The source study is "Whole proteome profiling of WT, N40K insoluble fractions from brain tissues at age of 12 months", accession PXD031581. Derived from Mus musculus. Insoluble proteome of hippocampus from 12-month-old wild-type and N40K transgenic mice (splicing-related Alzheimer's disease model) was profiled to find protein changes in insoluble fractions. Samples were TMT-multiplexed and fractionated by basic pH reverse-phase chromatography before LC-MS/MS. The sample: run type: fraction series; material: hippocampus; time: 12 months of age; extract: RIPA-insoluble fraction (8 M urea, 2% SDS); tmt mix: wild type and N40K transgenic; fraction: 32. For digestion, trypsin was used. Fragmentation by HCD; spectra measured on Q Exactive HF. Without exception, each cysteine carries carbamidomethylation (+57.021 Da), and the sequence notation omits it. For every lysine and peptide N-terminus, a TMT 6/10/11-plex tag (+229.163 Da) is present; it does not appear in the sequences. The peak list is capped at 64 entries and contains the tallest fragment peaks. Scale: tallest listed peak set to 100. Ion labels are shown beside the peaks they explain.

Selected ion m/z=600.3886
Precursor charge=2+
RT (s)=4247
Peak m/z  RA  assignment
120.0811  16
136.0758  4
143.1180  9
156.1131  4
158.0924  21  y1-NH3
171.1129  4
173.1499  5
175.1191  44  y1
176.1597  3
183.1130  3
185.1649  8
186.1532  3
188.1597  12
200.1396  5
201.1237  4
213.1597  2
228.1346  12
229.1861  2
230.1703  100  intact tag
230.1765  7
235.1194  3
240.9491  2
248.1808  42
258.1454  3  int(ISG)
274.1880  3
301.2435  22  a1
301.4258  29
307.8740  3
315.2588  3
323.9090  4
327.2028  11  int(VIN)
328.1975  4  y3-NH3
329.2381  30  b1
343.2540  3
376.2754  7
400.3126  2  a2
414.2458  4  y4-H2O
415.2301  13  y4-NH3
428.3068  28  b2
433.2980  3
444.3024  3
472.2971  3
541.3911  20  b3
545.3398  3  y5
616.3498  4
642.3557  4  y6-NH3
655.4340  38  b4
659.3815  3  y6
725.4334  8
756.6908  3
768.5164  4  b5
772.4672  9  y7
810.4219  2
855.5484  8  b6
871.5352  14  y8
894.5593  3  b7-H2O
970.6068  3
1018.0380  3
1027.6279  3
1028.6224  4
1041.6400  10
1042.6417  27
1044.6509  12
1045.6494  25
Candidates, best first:
1. VVINISGLR, 0.99
Calculated mass: 1198.7600 Da
Explained intensity: 55%
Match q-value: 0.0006
Observed mass: 1198.763 Da